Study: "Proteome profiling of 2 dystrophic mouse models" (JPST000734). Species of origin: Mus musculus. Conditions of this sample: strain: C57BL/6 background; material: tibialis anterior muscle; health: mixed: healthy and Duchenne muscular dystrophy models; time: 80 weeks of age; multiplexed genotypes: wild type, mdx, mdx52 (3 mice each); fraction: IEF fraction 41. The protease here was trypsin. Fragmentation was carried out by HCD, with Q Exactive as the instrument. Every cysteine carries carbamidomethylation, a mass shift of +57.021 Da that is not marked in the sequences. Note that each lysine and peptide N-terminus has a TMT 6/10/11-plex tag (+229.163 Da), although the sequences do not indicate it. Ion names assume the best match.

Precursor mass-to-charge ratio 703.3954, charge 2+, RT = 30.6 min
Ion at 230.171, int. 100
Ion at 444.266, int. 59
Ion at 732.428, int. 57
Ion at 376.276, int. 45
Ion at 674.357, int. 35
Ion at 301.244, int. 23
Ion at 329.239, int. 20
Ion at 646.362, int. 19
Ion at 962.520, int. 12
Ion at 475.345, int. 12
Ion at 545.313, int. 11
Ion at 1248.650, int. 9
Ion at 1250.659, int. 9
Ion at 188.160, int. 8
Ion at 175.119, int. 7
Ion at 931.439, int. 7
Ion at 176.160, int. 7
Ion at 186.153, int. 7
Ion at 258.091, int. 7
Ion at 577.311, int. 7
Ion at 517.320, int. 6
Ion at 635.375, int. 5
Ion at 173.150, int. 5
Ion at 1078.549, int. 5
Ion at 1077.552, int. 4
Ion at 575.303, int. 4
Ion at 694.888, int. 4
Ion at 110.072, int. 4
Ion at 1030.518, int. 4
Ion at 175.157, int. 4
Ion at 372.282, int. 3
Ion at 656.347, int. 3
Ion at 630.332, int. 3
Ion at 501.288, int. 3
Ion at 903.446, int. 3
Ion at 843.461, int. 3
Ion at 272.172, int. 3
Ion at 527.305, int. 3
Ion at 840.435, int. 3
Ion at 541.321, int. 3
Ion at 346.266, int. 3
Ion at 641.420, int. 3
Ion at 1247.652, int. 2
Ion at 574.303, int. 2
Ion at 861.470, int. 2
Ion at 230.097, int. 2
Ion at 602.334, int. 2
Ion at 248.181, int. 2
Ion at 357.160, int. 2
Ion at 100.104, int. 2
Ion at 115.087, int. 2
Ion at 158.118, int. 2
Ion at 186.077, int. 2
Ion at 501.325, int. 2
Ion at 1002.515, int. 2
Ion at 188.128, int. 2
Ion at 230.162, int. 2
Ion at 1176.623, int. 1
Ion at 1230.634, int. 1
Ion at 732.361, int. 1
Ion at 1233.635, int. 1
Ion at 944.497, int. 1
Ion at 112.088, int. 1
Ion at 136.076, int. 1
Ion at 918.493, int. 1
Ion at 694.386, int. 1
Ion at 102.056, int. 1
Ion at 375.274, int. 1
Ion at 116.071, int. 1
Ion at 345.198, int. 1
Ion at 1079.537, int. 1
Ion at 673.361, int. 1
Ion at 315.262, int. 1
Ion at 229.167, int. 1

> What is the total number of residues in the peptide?
Residue count: 8.

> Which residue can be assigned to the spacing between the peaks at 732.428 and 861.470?
Subtraction gives 129.042, which matches the residue mass of glutamate (E) (129.043).

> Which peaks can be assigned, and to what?
imm. E = 102.06; int PC-CO = 230.10; whole tag = 230.17; int PC = 258.09; a1 = 301.24; b1 = 329.24; int PCV = 357.16; y1 = 376.28; b2 = 444.27; y2 = 475.35; a3 = 517.32; b3-H2O = 527.31; b3 = 545.31; y3 = 635.38; a4 = 646.36; b4-H2O = 656.35; b4 = 674.36; parent-H2O(2+) = 694.39; y4 = 732.43; y5-H2O = 843.46; y5 = 861.47; a6 = 903.45; b6 = 931.44; y6 = 962.52; a7 = 1002.52; b7 = 1030.52; y7 = 1077.55; y7 isotope = 1078.55

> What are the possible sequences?
VN(deam)TEPCVK
P(correct): 0.99

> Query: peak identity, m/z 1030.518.
m/z: 1030.518 | Ion: b7 | Description: the first 7 residues (VNTEPCV), charge 1+

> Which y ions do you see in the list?
y1, y2, y3, y4, y5, y6 and y7.

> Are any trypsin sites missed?
There are none.

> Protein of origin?
Titin (Ttn, A2ASS6), residues 30092 to 30099.